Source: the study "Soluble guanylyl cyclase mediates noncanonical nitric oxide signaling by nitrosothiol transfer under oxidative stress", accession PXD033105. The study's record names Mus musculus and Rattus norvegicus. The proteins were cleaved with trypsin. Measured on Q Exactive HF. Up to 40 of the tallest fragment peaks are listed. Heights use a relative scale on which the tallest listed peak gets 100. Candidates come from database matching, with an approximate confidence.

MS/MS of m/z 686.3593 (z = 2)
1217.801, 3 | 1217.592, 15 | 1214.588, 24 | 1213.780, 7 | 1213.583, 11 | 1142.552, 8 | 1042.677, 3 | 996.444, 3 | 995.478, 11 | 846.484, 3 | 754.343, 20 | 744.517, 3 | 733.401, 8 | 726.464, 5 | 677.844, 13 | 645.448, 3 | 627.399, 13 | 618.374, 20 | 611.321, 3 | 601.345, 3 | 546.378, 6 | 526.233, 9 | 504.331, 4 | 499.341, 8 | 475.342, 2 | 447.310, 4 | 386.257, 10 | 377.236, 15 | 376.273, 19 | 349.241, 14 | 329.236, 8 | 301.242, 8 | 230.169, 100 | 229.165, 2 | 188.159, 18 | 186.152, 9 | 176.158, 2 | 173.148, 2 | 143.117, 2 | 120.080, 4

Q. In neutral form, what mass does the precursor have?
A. 1370.704 Da, calculated as (m/z − 1.00728) × 2.

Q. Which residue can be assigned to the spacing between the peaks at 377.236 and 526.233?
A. Delta = 148.997; match: cysteine (C) with methylthio (MMTS) blocking (residue mass 148.997).

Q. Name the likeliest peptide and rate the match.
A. [+229.1629]-FC[+45.9877]LDNGAK[+229.1629]
Chance of being right: 99%

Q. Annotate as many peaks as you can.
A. imm(F) = 120.080, cleaved tag = 230.169, a1 = 349.241, y1 = 376.273, b1 = 377.236, y2 = 447.310, y3 = 504.331, b2 = 526.233, y4-NH3 = 601.345, a3 = 611.321, y4 = 618.374, precursor-NH3++ = 677.844, y5 = 733.401, b4 = 754.343, y6 = 846.484, y7 = 995.478, b7 = 996.444
Likely interfering peptide: [+229.1629]-VGLQVVAVK[+229.1629], charge 2, m/z 685.96; its peaks: b2 = 386.257, y2 = 475.342, b3 = 499.341, y3 = 546.378, b4 = 627.399, y4 = 645.448, b5 = 726.464, y5 = 744.517, y8 = 1042.677